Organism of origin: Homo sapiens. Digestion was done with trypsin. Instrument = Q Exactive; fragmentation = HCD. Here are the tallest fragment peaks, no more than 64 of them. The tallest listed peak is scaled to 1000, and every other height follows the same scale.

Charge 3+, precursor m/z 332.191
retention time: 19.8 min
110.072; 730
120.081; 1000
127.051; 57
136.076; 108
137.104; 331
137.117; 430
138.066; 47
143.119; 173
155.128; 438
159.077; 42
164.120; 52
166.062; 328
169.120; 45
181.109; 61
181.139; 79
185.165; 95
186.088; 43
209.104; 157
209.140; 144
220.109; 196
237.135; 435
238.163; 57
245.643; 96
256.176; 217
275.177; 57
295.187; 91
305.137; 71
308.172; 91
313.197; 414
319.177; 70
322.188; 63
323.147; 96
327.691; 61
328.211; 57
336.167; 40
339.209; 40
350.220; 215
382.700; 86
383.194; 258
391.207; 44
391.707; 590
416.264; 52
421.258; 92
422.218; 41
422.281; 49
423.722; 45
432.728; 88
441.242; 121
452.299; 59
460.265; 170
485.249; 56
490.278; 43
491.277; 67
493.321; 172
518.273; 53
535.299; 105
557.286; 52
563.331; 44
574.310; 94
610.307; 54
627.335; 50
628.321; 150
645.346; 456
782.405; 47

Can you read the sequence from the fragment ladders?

A precursor at m/z 332.191 with charge 3+ means a neutral mass of 993.551 Da.

We read the y series from the C-terminus, starting from water plus a proton (19.018):
y1 155.128: +136.110 = K(+8.01)
y2 256.176: +101.048 = T
y3 313.197: +57.021 = G
y4 460.265: +147.068 = F
y5 574.310: +114.045 = N
y6 645.346: +71.036 = A
y7 782.405: +137.059 = H
From the last y ion to the whole peptide (MH+): 212.15 = a gap (could be L/I + V, in either order)

b ladder (N-terminus first), start = proton (1.007):
b? 350.220: +349.213 = residues not identified by this step
b? 421.258: +71.038 = A
b? 535.299: +114.041 = N

That gives {212.15}HANFGTK(+8.01); these steps do not settle the rest.

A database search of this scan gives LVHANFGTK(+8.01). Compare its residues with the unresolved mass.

LV accounts for the 212.15 gap (calc. 212.152).
The peptide's calculated mass is 993.549 Da.

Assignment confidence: 99%
Fragment ions: 155.128 -> y1 +K(+8.01) | 256.176 -> y2 +T | 313.197 -> y3 +G | 460.265 -> y4 +F | 574.310 -> y5 +N | 645.346 -> y6 +A | 782.405 -> y7 +H | 391.707 -> y7²⁺ | 441.242 -> y8²⁺ +V | 350.220 -> b3 +LVH | 421.258 -> b4 +A | 535.299 -> b5 +N | 137.117 -> y1-H2O | 238.163 -> y2-H2O | 295.187 -> y3-H2O | 557.286 -> y5-NH3 | 627.335 -> y6-H2O | 628.321 -> y6-NH3 | 382.700 -> y7-H2O²⁺ | 383.194 -> y7-NH3²⁺ | 432.728 -> y8-NH3²⁺ | 518.273 -> b5-NH3 | 185.165 -> a2 | 159.077 -> internal-GT | 181.109 -> internal-HA-CO | 186.088 -> internal-AN | 209.104 -> internal-HA | 209.140 -> internal-VH-CO | 237.135 -> internal-VH | 308.172 -> internal-VHA | 323.147 -> internal-HAN | 422.218 -> internal-VHAN | 110.072 -> Imm-H | 120.081 -> Imm-F